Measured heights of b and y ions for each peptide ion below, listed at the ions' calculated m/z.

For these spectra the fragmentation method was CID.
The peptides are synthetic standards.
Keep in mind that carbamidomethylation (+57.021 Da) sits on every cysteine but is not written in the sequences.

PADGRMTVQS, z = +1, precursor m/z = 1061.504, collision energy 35
m/z: 341.146, rel: 1, ion: b4
m/z: 497.247, rel: 2, ion: b5
m/z: 565.265, rel: 1, ion: y5
m/z: 628.287, rel: 1, ion: b6
m/z: 721.366, rel: 1, ion: y6
m/z: 729.335, rel: 1, ion: b7
m/z: 778.388, rel: 100, ion: y7
m/z: 828.403, rel: 3, ion: b8
m/z: 893.415, rel: 8, ion: y8
m/z: 956.462, rel: 17, ion: b9
m/z: 964.452, rel: 1, ion: y9

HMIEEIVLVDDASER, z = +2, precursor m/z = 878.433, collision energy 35
m/z: 269.107, rel: 18, ion: b2
m/z: 304.162, rel: 2, ion: y2
m/z: 382.191, rel: 13, ion: b3
m/z: 391.194, rel: 7, ion: y3
m/z: 396.180, rel: 1, ion: y7^2
m/z: 426.718, rel: 1, ion: b7^2
m/z: 462.231, rel: 26, ion: y4
m/z: 483.260, rel: 2, ion: b8^2
m/z: 502.256, rel: 1, ion: y9^2
m/z: 511.233, rel: 13, ion: b4
m/z: 577.258, rel: 36, ion: y5
m/z: 590.308, rel: 2, ion: b10^2
m/z: 623.320, rel: 3, ion: y11^2
m/z: 640.276, rel: 30, ion: b5
m/z: 692.285, rel: 82, ion: y6
m/z: 744.383, rel: 2, ion: y13^2
m/z: 753.360, rel: 62, ion: b6
m/z: 791.353, rel: 86, ion: y7
m/z: 791.377, rel: 86, ion: b14^2
m/z: 809.903, rel: 3, ion: y14^2
m/z: 852.428, rel: 79, ion: b7
m/z: 904.437, rel: 100, ion: y8
m/z: 965.512, rel: 68, ion: b8
m/z: 1003.505, rel: 90, ion: y9
m/z: 1064.581, rel: 59, ion: b9
m/z: 1116.589, rel: 35, ion: y10
m/z: 1179.608, rel: 18, ion: b10
m/z: 1245.632, rel: 36, ion: y11
m/z: 1294.635, rel: 16, ion: b11
m/z: 1365.672, rel: 7, ion: b12
m/z: 1374.675, rel: 57, ion: y12
m/z: 1452.704, rel: 3, ion: b13
m/z: 1487.759, rel: 78, ion: y13
m/z: 1581.746, rel: 5, ion: b14
m/z: 1618.799, rel: 12, ion: y14

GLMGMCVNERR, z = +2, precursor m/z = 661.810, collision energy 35
m/z: 302.153, rel: 2, ion: b3
m/z: 331.220, rel: 20, ion: y2
m/z: 337.191, rel: 1, ion: y5^2
m/z: 359.175, rel: 5, ion: b4
m/z: 417.206, rel: 6, ion: y6^2
m/z: 460.263, rel: 3, ion: y3
m/z: 482.726, rel: 5, ion: y7^2
m/z: 490.215, rel: 4, ion: b5
m/z: 511.237, rel: 9, ion: y8^2
m/z: 574.306, rel: 7, ion: y4
m/z: 576.757, rel: 12, ion: y9^2
m/z: 633.299, rel: 100, ion: y10^2
m/z: 650.246, rel: 7, ion: b6
m/z: 673.374, rel: 3, ion: y5
m/z: 749.314, rel: 4, ion: b7
m/z: 833.405, rel: 4, ion: y6
m/z: 863.357, rel: 2, ion: b8
m/z: 964.445, rel: 3, ion: y7
m/z: 992.400, rel: 13, ion: b9
m/z: 1021.467, rel: 3, ion: y8
m/z: 1148.501, rel: 16, ion: b10
m/z: 1152.507, rel: 1, ion: y9
m/z: 1265.591, rel: 1, ion: y10

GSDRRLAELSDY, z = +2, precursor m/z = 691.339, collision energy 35
m/z: 260.088, rel: 1, ion: b3
m/z: 297.108, rel: 1, ion: y2
m/z: 343.191, rel: 1, ion: b6^2
m/z: 378.709, rel: 1, ion: b7^2
m/z: 384.140, rel: 1, ion: y3
m/z: 416.189, rel: 1, ion: b4
m/z: 443.230, rel: 8, ion: b8^2
m/z: 497.224, rel: 1, ion: y4
m/z: 499.773, rel: 2, ion: b9^2
m/z: 543.289, rel: 2, ion: b10^2
m/z: 561.799, rel: 44, ion: y9^2
m/z: 572.290, rel: 1, ion: b5
m/z: 600.802, rel: 100, ion: b11^2
m/z: 619.312, rel: 1, ion: y10^2
m/z: 626.267, rel: 1, ion: y5
m/z: 662.828, rel: 1, ion: y11^2
m/z: 685.374, rel: 1, ion: b6
m/z: 697.304, rel: 1, ion: y6
m/z: 756.411, rel: 1, ion: b7
m/z: 810.388, rel: 1, ion: y7
m/z: 885.454, rel: 1, ion: b8
m/z: 966.489, rel: 1, ion: y8
m/z: 998.538, rel: 1, ion: b9
m/z: 1085.570, rel: 1, ion: b10
m/z: 1122.590, rel: 1, ion: y9
m/z: 1200.597, rel: 1, ion: b11
m/z: 1237.617, rel: 1, ion: y10

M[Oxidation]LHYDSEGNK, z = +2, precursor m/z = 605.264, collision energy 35
m/z: 261.127, rel: 4, ion: b2
m/z: 261.156, rel: 4, ion: y2
m/z: 318.177, rel: 14, ion: y3
m/z: 325.143, rel: 1, ion: y6^2
m/z: 382.158, rel: 1, ion: b6^2
m/z: 398.186, rel: 12, ion: b3
m/z: 406.675, rel: 1, ion: y7^2
m/z: 447.220, rel: 2, ion: y4
m/z: 475.190, rel: 100, ion: b8^2
m/z: 475.204, rel: 100, ion: y8^2
m/z: 531.746, rel: 4, ion: y9^2
m/z: 534.252, rel: 22, ion: y5
m/z: 561.249, rel: 7, ion: b4
m/z: 649.279, rel: 15, ion: y6
m/z: 676.276, rel: 16, ion: b5
m/z: 763.308, rel: 2, ion: b6
m/z: 812.342, rel: 41, ion: y7
m/z: 892.351, rel: 14, ion: b7
m/z: 949.372, rel: 34, ion: b8
m/z: 949.401, rel: 34, ion: y8
m/z: 1062.485, rel: 2, ion: y9
m/z: 1063.415, rel: 10, ion: b9

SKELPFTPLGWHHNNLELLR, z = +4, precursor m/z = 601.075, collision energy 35
m/z: 173.092, rel: 1, ion: b3^2
m/z: 175.119, rel: 1, ion: y1
m/z: 201.147, rel: 1, ion: y3^2
m/z: 216.134, rel: 2, ion: b2
m/z: 229.634, rel: 1, ion: b4^2
m/z: 265.668, rel: 1, ion: y4^2
m/z: 278.160, rel: 1, ion: b5^2
m/z: 288.203, rel: 1, ion: y2
m/z: 322.211, rel: 1, ion: y5^2
m/z: 336.858, rel: 1, ion: y8^3
m/z: 345.177, rel: 2, ion: b3
m/z: 351.695, rel: 1, ion: b6^2
m/z: 379.232, rel: 5, ion: y6^2
m/z: 382.544, rel: 1, ion: y9^3
m/z: 401.287, rel: 3, ion: y3
m/z: 402.219, rel: 15, ion: b7^2
m/z: 436.253, rel: 1, ion: y7^2
m/z: 444.570, rel: 1, ion: y10^3
m/z: 450.745, rel: 3, ion: b8^2
m/z: 458.261, rel: 8, ion: b4
m/z: 463.578, rel: 1, ion: y11^3
m/z: 501.272, rel: 1, ion: y12^3
m/z: 504.783, rel: 4, ion: y8^2
m/z: 507.287, rel: 3, ion: b9^2
m/z: 510.933, rel: 1, ion: b13^3
m/z: 530.330, rel: 6, ion: y4
m/z: 535.798, rel: 3, ion: b10^2
m/z: 548.948, rel: 1, ion: b14^3
m/z: 555.314, rel: 2, ion: b5
m/z: 567.306, rel: 15, ion: y14^3
m/z: 573.312, rel: 3, ion: y9^2
m/z: 586.962, rel: 3, ion: b15^3
m/z: 616.329, rel: 2, ion: y15^3
m/z: 624.657, rel: 3, ion: b16^3
m/z: 628.837, rel: 1, ion: b11^2
m/z: 643.414, rel: 9, ion: y5
m/z: 666.352, rel: 4, ion: y10^2
m/z: 667.671, rel: 3, ion: b17^3
m/z: 686.374, rel: 7, ion: y17^3
m/z: 694.863, rel: 31, ion: y11^2
m/z: 697.367, rel: 1, ion: b12^2
m/z: 702.382, rel: 11, ion: b6
m/z: 705.365, rel: 1, ion: b18^3
m/z: 729.388, rel: 6, ion: y18^3
m/z: 751.405, rel: 13, ion: y12^2
m/z: 757.457, rel: 1, ion: y6
m/z: 765.896, rel: 1, ion: b13^2
m/z: 772.087, rel: 1, ion: y19^3
m/z: 799.931, rel: 100, ion: y13^2
m/z: 803.430, rel: 24, ion: b7
m/z: 822.918, rel: 1, ion: b14^2
m/z: 850.455, rel: 7, ion: y14^2
m/z: 871.500, rel: 1, ion: y7
m/z: 879.939, rel: 1, ion: b15^2
m/z: 900.483, rel: 1, ion: b8
m/z: 923.989, rel: 1, ion: y15^2
m/z: 936.481, rel: 1, ion: b16^2
m/z: 972.516, rel: 4, ion: y16^2
m/z: 1008.559, rel: 1, ion: y8
m/z: 1013.567, rel: 1, ion: b9
m/z: 1057.545, rel: 1, ion: b18^2
m/z: 1070.588, rel: 1, ion: b10
m/z: 1093.579, rel: 1, ion: y18^2
m/z: 1388.718, rel: 1, ion: y11

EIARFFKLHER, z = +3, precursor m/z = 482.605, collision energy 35
m/z: 175.119, rel: 31, ion: y1
m/z: 221.114, rel: 30, ion: y3^2
m/z: 243.134, rel: 5, ion: b2
m/z: 277.656, rel: 44, ion: y4^2
m/z: 304.162, rel: 18, ion: y2
m/z: 309.174, rel: 1, ion: b5^2
m/z: 314.171, rel: 3, ion: b3
m/z: 341.703, rel: 13, ion: y5^2
m/z: 382.708, rel: 7, ion: b6^2
m/z: 415.238, rel: 9, ion: y6^2
m/z: 441.220, rel: 100, ion: y3
m/z: 446.756, rel: 10, ion: b7^2
m/z: 488.772, rel: 5, ion: y7^2
m/z: 503.298, rel: 31, ion: b8^2
m/z: 554.305, rel: 90, ion: y4
m/z: 571.827, rel: 18, ion: b9^2
m/z: 602.341, rel: 70, ion: y9^2
m/z: 617.341, rel: 9, ion: b5
m/z: 636.348, rel: 28, ion: b10^2
m/z: 658.883, rel: 8, ion: y10^2
m/z: 682.399, rel: 13, ion: y5
m/z: 764.409, rel: 15, ion: b6
m/z: 829.468, rel: 1, ion: y6
m/z: 892.504, rel: 13, ion: b7
m/z: 1005.588, rel: 2, ion: b8

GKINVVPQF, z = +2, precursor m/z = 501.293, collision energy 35
m/z: 166.086, rel: 7, ion: y1
m/z: 186.124, rel: 2, ion: b2
m/z: 207.129, rel: 1, ion: b4^2
m/z: 294.145, rel: 1, ion: y2
m/z: 299.208, rel: 1, ion: b3
m/z: 306.197, rel: 1, ion: b6^2
m/z: 354.724, rel: 1, ion: b7^2
m/z: 391.198, rel: 96, ion: y3
m/z: 413.251, rel: 2, ion: b4
m/z: 418.753, rel: 12, ion: b8^2
m/z: 472.782, rel: 2, ion: y8^2
m/z: 490.266, rel: 59, ion: y4
m/z: 512.319, rel: 47, ion: b5
m/z: 589.334, rel: 1, ion: y5
m/z: 611.388, rel: 100, ion: b6
m/z: 703.377, rel: 1, ion: y6
m/z: 708.440, rel: 1, ion: b7
m/z: 816.461, rel: 3, ion: y7
m/z: 836.499, rel: 19, ion: b8

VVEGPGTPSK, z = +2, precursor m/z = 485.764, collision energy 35
m/z: 147.113, rel: 1, ion: y1
m/z: 199.144, rel: 31, ion: b2
m/z: 234.145, rel: 1, ion: y2
m/z: 245.137, rel: 1, ion: y5^2
m/z: 293.663, rel: 1, ion: y6^2
m/z: 322.174, rel: 1, ion: y7^2
m/z: 328.187, rel: 8, ion: b3
m/z: 331.198, rel: 18, ion: y3
m/z: 385.208, rel: 6, ion: b4
m/z: 386.695, rel: 7, ion: y8^2
m/z: 432.245, rel: 2, ion: y4
m/z: 436.230, rel: 5, ion: y9^2
m/z: 489.267, rel: 1, ion: y5
m/z: 539.282, rel: 1, ion: b6
m/z: 586.320, rel: 18, ion: y6
m/z: 640.330, rel: 10, ion: b7
m/z: 643.341, rel: 33, ion: y7
m/z: 737.383, rel: 1, ion: b8
m/z: 772.384, rel: 100, ion: y8
m/z: 824.415, rel: 1, ion: b9
m/z: 871.452, rel: 3, ion: y9